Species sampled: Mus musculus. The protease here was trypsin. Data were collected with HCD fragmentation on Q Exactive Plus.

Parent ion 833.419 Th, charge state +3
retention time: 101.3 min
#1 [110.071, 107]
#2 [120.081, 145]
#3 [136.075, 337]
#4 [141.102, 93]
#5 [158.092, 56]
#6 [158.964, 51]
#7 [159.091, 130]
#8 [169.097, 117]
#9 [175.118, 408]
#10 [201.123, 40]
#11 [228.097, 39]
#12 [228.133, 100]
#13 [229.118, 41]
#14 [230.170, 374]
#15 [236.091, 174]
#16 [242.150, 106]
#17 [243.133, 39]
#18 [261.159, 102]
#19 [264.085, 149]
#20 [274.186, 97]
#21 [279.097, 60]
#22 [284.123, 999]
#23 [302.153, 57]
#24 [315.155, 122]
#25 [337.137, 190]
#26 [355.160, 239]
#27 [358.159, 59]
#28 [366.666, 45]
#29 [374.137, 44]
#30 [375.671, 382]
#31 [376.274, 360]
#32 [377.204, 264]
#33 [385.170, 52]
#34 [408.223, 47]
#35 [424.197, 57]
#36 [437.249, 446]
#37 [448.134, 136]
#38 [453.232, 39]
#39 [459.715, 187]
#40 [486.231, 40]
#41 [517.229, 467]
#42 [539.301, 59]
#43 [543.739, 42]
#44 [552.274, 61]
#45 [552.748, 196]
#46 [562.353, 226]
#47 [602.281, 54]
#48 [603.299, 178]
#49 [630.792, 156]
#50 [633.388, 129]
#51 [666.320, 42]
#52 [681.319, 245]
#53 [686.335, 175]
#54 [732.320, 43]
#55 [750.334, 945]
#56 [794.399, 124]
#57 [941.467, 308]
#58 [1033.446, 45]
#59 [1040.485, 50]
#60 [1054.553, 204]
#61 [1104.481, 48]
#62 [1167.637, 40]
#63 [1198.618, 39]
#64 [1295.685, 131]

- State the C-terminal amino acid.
  Arginine, i.e. R.

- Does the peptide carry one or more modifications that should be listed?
  Yes, this peptide carries a TMT 6/10/11-plex tag on the N-terminus, oxidation on M1 and oxidation on M4.

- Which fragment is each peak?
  [(284.123, "PAD internal"), (750.334, "b4"), (437.249, "y3"), (175.118, "y1"), (230.170, "tag ion"), (136.075, "imm Y"), (941.467, "y7"), (377.204, "b1"), (681.319, "y5"), (355.160, "PADA internal"), (1054.553, "y8"), (603.299, "b3"), (686.335, "b4-CH4SO"), (120.081, "imm F"), (1295.685, "y11"), (794.399, "y6"), (242.150, "GAL internal"), (228.133, "AVG internal"), (274.186, "y2"), (552.274, "y4"), (358.159, "LED internal"), (539.301, "b3-CH4SO"), (158.092, "y1-NH3"), (1040.485, "b8-CH4SO"), (1104.481, "b8"), (1033.446, "b7"), (374.137, "PEM[Oxidation] internal"), (732.320, "b4-H2O"), (1167.637, "y9")]

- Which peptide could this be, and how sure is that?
  [TMT6plex]-M[Oxidation]PEM[Oxidation]PADAVGALLFLEDYVR (99%)

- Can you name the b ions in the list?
  b1, b3, b4, b7 and b8.

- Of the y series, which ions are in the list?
  y1, y2, y3, y4, y5, y6, y7, y8, y9 and y11.

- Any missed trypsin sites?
  None.